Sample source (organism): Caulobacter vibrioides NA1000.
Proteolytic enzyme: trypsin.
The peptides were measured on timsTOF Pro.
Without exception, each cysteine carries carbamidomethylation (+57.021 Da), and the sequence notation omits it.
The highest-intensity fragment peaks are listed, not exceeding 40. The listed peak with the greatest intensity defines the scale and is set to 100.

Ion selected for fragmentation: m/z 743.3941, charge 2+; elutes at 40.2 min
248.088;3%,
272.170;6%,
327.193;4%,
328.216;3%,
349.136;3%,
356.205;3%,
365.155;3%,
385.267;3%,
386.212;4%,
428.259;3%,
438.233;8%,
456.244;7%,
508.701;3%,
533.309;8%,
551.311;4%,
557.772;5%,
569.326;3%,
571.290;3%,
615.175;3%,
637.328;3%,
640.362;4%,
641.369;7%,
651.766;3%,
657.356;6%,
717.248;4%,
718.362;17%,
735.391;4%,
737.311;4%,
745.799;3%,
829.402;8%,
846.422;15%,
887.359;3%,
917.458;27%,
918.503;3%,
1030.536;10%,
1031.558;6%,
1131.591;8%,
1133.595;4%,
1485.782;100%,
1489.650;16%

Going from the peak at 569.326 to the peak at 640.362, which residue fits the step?
The gap comes to 71.036. The residue that fits is alanine (A), residue mass 71.037.

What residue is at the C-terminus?
It is arginine (R).

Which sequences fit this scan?
1. PGSLTLAQFNANPR (confidence 0.99)

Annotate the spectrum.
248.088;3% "unknown",
272.170;6% "y2",
327.193;4% "unknown",
328.216;3% "unknown",
349.136;3% "unknown",
356.205;3% "unknown",
365.155;3% "unknown",
385.267;3% "unknown",
386.212;4% "y3",
428.259;3% "unknown",
438.233;8% "b5-H2O",
456.244;7% "b5",
508.701;3% "unknown",
533.309;8% "unknown",
551.311;4% "b6-H2O",
557.772;5% "unknown",
569.326;3% "b6",
571.290;3% "y5",
615.175;3% "unknown",
637.328;3% "unknown",
640.362;4% "b7",
641.369;7% "unknown",
651.766;3% "unknown",
657.356;6% "y12-H2O++",
717.248;4% "unknown",
718.362;17% "y6",
735.391;4% "unknown",
737.311;4% "unknown",
745.799;3% "unknown",
829.402;8% "unknown",
846.422;15% "y7",
887.359;3% "unknown",
917.458;27% "y8",
918.503;3% "unknown",
1030.536;10% "y9",
1031.558;6% "unknown",
1131.591;8% "y10",
1133.595;4% "unknown",
1485.782;100% "prec",
1489.650;16% "unknown"

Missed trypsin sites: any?
Count: 0.

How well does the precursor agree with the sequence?
With a calculated m/z of 743.3941, the error comes to 0.0 ppm.